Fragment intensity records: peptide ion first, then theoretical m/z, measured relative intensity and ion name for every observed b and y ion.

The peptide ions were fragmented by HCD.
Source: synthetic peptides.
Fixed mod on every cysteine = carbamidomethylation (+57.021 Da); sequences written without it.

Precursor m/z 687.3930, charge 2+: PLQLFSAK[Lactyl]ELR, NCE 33
175.1190(100.0) [y1+]
211.1441(17.6) [b2+]
288.2030(7.4) [y2+]
339.2027(28.0) [b3+]
452.2867(5.5) [b4+]
617.3617(4.9) [y4+]
638.8666(2.1) [y10++]
688.3988(8.9) [y5+]
775.4308(27.8) [y6+]
922.4993(46.9) [y7+]
1035.5834(42.6) [y8+]
1163.6418(37.3) [y9+]
1276.7260(9.2) [y10+]

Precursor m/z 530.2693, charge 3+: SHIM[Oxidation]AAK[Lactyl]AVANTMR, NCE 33
175.1190(24.6) [y1+]
225.0982(8.7) [b2+]
243.1125(2.4) [b4++]
261.1287(1.5) [y4++]
306.1594(3.7) [y2+]
338.1823(11.5) [b3+]
346.1814(1.4) [y6++]
407.2071(7.2) [y3+]
414.2076(15.8) [b7++]
449.7262(6.1) [b8++]
481.7580(1.6) [y8++]
485.2177(12.6) [b4+]
521.2501(34.6) [y4+]
556.2548(19.3) [b5+]
592.2872(100.0) [y5+]
627.2919(31.5) [b6+]
691.3556(52.8) [y6+]
762.3927(56.1) [y7+]
827.4080(23.9) [b7+]
898.4451(27.1) [b8+]
962.5088(10.2) [y8+]
997.5135(1.2) [b9+]

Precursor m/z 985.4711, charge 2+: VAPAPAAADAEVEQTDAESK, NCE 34
147.1128(9.3) [y1+]
171.1128(5.1) [b2+]
268.1656(100.0) [b3+]
339.2027(67.4) [b4+]
363.1874(2.2) [y3+]
436.2554(5.4) [b5+]
649.3668(4.5) [b8+]
816.3734(2.5) [y16++]

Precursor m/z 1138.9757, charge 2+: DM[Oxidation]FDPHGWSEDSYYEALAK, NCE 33
147.1128(66.5) [y1+]
218.1499(100.0) [y2+]
263.0696(39.1) [b2+]
331.2340(56.5) [y3+]
402.2711(63.5) [y4+]
410.1380(13.7) [b3+]
525.1650(35.2) [b4+]
531.3137(34.0) [y5+]
694.3770(14.4) [y6+]
710.7592(16.0) [b12++]
759.2767(24.1) [b6+]
816.2981(8.9) [b7+]
828.3704(41.0) [y14++]
857.4404(9.7) [y7+]
876.8969(47.4) [y15++]
944.4724(32.0) [y8+]
1002.3774(12.2) [b8+]
1188.5419(21.7) [y10+]
1275.5740(48.0) [y11+]
1333.4790(14.2) [b11+]
1420.5110(14.3) [b12+]
1461.6532(17.4) [y12+]
1518.6747(56.2) [y13+]
1752.7864(16.6) [y15+]

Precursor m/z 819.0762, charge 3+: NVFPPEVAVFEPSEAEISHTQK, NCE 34
147.1128(33.5) [y1+]
214.1186(100.0) [b2+]
275.1714(6.8) [y2+]
361.1870(46.4) [b3+]
376.2191(18.8) [y3+]
457.2405(9.1) [y8++]
513.2780(22.9) [y4+]
600.3100(42.5) [y5+]
613.8042(26.3) [y11++]
713.3940(23.6) [y6+]
842.4366(21.5) [y7+]
854.4407(7.9) [b8+]
913.4738(25.5) [y8+]
999.4944(15.9) [y18++]
1042.5164(16.6) [y9+]
1048.0208(74.0) [y19++]
1129.5483(29.6) [y10+]
1226.6012(99.6) [y11+]
1355.6438(29.8) [y12+]
1502.7122(46.0) [y13+]
1601.7805(16.2) [y14+]
1672.8177(12.6) [y15+]

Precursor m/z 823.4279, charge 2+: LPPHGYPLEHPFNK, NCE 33
147.1128(26.4) [y1+]
211.1441(49.2) [b2+]
261.1557(23.3) [y2+]
408.2242(16.9) [y3+]
505.2769(83.4) [y4+]
642.3358(11.6) [y5+]
665.3406(15.1) [b6+]
669.8331(33.7) [y11++]
718.3595(18.0) [y12++]
766.8859(100.0) [y13++]
981.5153(52.7) [y8+]
1141.5789(20.6) [b10+]
1201.6000(36.0) [y10+]
1338.6589(29.8) [y11+]
1435.7117(83.3) [y12+]

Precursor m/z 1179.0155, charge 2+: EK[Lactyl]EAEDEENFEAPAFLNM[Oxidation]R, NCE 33
175.1190(40.9) [y1+]
330.1660(57.4) [b2+]
459.2086(41.3) [b3+]
774.3152(49.3) [b6+]
864.4396(100.0) [y7+]
1921.8337(39.1) [b16+]

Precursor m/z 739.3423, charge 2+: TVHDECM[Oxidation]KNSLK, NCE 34
147.1128(100.0) [y1+]
201.1234(82.5) [b2+]
260.1969(5.2) [y2+]
338.1823(6.8) [b3+]
453.2092(42.1) [b4+]
582.2518(63.4) [b5+]

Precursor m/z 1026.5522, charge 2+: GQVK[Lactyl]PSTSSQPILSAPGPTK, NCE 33
147.1128(6.5) [y1+]
186.0873(80.0) [b2+]
285.1557(40.5) [b3+]
345.2133(6.9) [y3+]
402.2347(9.7) [y4+]
485.2718(17.4) [b4+]
499.2875(84.6) [y5+]
570.3246(14.1) [y6+]
657.3566(22.0) [y7+]
770.4407(17.3) [y8+]
784.4199(5.5) [y16++]
883.5247(3.2) [y9+]
884.4780(4.7) [y17++]
944.4683(4.4) [b9+]
980.5775(54.4) [y10+]
1195.6681(9.8) [y12+]
1282.7002(14.3) [y13+]
1470.7799(7.1) [y15+]
1567.8326(100.0) [y16+]

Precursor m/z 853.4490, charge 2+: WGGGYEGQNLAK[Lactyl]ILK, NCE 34
147.1128(100.0) [y1+]
260.1969(65.8) [y2+]
373.2809(9.2) [y3+]
573.3970(12.2) [y4+]
644.4341(8.4) [y5+]
871.5612(14.9) [y7+]
1056.6411(34.7) [y9+]
1185.6837(19.2) [y10+]
1519.8115(14.5) [y14+]

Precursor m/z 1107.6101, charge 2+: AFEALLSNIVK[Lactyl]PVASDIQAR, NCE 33
175.1190(22.3) [y1+]
219.1128(10.0) [b2+]
348.1554(26.5) [b3+]
419.1925(18.7) [b4+]
487.2987(26.4) [y4+]
532.2766(18.4) [b5+]
760.3948(14.8) [y7+]
846.4356(6.4) [b8+]
956.5160(100.0) [y9+]
1156.6321(40.6) [y10+]
1255.7004(53.1) [y11+]
1368.7845(11.6) [y12+]
1482.8275(17.8) [y13+]
1569.8595(28.8) [y14+]
1682.9436(8.6) [y15+]

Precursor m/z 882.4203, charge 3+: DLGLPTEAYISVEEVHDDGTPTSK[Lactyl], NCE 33
110.0706(3.0) [y1++]
229.1183(54.6) [b2+]
286.1397(100.0) [b3+]
399.2238(9.3) [b4+]
597.3243(5.5) [b6+]
1024.9684(6.1) [y18++]
1124.0186(9.3) [y20++]
1257.5593(9.3) [y11+]
1386.6019(8.8) [y12+]
1485.6704(5.9) [y13+]
1572.7024(19.0) [y14+]
1685.7865(6.9) [y15+]

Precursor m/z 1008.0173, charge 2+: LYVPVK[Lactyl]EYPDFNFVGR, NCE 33
175.1190(7.4) [y1+]
232.1404(10.6) [y2+]
277.1547(69.3) [b2+]
331.2088(8.9) [y3+]
376.2231(4.4) [b3+]
473.2758(3.0) [b4+]
478.2773(5.3) [y4+]
557.7695(4.0) [y9++]
592.3202(3.0) [y5+]
722.3488(2.8) [y11++]
739.3886(44.8) [y6+]
820.4094(7.8) [y13++]
854.4155(7.0) [y7+]
951.4683(100.0) [y8+]
951.4753(100.0) [y15++]
1114.5316(61.0) [y9+]
1243.5742(46.2) [y10+]
1443.6903(35.9) [y11+]
1542.7587(9.4) [y12+]
1639.8115(52.9) [y13+]